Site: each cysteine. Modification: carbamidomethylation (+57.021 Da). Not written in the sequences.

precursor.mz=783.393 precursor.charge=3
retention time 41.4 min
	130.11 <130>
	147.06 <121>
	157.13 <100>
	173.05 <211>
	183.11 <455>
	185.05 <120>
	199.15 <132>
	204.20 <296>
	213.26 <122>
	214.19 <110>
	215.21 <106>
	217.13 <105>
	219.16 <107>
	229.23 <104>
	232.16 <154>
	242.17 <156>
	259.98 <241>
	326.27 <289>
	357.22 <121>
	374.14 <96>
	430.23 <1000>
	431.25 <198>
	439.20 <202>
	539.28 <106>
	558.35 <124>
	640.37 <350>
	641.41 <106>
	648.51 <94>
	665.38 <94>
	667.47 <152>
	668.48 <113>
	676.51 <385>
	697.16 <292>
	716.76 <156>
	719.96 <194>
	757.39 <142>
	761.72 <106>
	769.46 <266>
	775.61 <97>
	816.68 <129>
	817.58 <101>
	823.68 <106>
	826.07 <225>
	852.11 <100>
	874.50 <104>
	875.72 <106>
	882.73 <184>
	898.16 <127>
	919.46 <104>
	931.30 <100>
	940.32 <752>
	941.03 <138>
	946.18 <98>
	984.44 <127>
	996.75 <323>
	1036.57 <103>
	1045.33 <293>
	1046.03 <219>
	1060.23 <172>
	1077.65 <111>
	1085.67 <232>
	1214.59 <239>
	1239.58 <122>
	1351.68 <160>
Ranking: {"DGSPLDLLSVHETSQEPLPEGK": "firm, 99%"}
Modified residues: none | Calculated mass: 2347.1543 Da | Matched intensity: 54% | Order taken from the database: D1-G2, L8-V10, S14-E16, P17-L18, P19-E20
Interpreted peaks: y_1-17 = 130.11, y_1 = 147.06, b_2 = 173.05, y_2 = 204.20, a_3 = 232.16, b_3-18 = 242.17, b_3 = 259.98, b_4 = 357.22, y_4 = 430.23, y_4 isotope = 431.25, y_6 = 640.37, y_6 isotope = 641.41, y_12-18^2+ = 667.47, y_12^2+ = 676.51, y_7 or y_14^2+ = 769.46, y_15^2+ = 826.07, y_16^2+ = 882.73, y_17^2+ = 940.32, y_9 = 984.44, y_18^2+ = 996.75, y_19^2+ = 1045.33, y_10 = 1085.67, y_11 = 1214.59, y_12 = 1351.68

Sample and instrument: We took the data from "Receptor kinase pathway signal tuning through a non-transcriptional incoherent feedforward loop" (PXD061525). The sample under study is from Arabidopsis thaliana. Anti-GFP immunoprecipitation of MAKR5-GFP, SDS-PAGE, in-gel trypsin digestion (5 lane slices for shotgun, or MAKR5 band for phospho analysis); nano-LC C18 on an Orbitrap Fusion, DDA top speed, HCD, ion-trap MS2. The peptides come from proteins digested with trypsin. Data acquired on Orbitrap Fusion. MS2 resolution: low (0.5 m/z tolerance).